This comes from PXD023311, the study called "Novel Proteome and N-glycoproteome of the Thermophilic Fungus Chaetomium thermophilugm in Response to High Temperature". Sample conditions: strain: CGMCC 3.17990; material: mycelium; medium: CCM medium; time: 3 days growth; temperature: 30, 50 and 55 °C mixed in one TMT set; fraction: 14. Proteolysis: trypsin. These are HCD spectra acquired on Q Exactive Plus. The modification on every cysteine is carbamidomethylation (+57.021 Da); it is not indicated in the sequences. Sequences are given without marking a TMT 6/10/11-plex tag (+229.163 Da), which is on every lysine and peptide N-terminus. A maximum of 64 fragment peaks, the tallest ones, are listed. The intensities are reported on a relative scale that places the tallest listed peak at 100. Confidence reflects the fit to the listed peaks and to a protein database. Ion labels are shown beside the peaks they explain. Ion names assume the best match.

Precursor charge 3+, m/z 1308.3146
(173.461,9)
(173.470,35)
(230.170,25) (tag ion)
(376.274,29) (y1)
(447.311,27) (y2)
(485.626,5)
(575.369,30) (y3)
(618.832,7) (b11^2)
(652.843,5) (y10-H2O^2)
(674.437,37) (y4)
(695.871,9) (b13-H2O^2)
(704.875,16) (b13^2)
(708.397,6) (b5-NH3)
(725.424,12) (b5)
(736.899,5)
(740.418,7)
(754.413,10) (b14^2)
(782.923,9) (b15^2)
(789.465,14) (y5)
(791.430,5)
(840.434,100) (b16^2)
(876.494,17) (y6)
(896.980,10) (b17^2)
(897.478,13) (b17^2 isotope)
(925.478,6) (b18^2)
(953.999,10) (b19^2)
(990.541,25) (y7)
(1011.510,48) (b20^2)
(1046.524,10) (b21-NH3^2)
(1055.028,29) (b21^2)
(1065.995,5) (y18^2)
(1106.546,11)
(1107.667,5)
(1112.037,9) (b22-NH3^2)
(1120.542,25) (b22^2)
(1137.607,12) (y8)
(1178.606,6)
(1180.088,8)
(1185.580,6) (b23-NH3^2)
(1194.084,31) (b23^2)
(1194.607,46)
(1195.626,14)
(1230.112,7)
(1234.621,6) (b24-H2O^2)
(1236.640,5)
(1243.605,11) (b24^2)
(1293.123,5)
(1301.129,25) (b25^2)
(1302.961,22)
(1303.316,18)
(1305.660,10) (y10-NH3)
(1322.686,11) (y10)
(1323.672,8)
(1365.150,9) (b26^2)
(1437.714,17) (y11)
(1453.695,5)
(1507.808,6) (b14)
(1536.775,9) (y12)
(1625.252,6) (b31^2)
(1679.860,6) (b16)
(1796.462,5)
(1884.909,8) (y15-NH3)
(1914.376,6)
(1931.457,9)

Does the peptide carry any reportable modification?
Nope.

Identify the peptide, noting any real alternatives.
1) GGPQRPGQTGAATVGDIGGDSMFVDQGFNSDVQAK | 0.99

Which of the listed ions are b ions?
b5, b11, b13, b14, b15, b16, b17, b18, b19, b20, b21, b22, b23, b24, b25, b26 and b31.

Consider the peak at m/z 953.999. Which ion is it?
m/z: 953.999 | Ion: b19^2 | Description: the first 19 residues (GGPQRPGQTGAATVGDIGG), charge 2+

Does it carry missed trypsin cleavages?
None.

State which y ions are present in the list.
y1, y2, y3, y4, y5, y6, y7, y8, y10, y11, y12 and y18.